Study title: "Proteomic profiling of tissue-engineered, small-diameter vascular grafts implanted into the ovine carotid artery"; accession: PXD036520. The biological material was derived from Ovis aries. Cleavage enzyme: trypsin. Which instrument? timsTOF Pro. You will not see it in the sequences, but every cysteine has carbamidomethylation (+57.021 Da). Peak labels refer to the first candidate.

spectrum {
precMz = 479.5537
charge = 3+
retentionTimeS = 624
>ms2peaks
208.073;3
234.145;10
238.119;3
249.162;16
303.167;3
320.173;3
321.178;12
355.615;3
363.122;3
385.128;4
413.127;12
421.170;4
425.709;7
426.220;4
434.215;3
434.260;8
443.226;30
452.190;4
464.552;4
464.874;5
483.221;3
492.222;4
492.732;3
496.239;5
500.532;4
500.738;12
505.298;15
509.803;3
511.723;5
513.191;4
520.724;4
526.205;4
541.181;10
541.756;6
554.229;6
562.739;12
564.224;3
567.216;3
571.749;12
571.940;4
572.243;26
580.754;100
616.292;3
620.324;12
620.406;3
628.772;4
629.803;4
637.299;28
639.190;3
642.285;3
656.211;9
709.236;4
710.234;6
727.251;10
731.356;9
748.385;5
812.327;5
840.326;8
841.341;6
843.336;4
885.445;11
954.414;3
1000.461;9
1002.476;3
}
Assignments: 234.145 [y2+ +SK] | 321.178 [y3+ +S] | 434.260 [y4+ +L] | 505.298 [y5+ +A] | 620.324 [y6+ +D] | 748.385 [y7+ +Q] | 885.445 [y8+ +H] | 443.226 [y8++] | 1000.461 [y9+ +D] | 500.738 [y9++] | 580.754 [y10++ +C] | 637.299 [y11++ +I] | 303.167 [y3-H2O+] | 731.356 [y7-NH3+] | 434.215 [y8-H2O++] | 492.222 [y9-NH3++] | 571.749 [y10-H2O++] | 572.243 [y10-NH3++] | 249.162 [a2+] | 452.190 [internal HQDA] | 526.205 [internal ICDH] | 541.181 [internal CDHQ]
Putative peptide: YICDHQDALSSK
Conf.: confident
Other contenders: -
Mods: only the fixed ones
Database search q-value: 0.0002
Observed mass: 1435.639 Da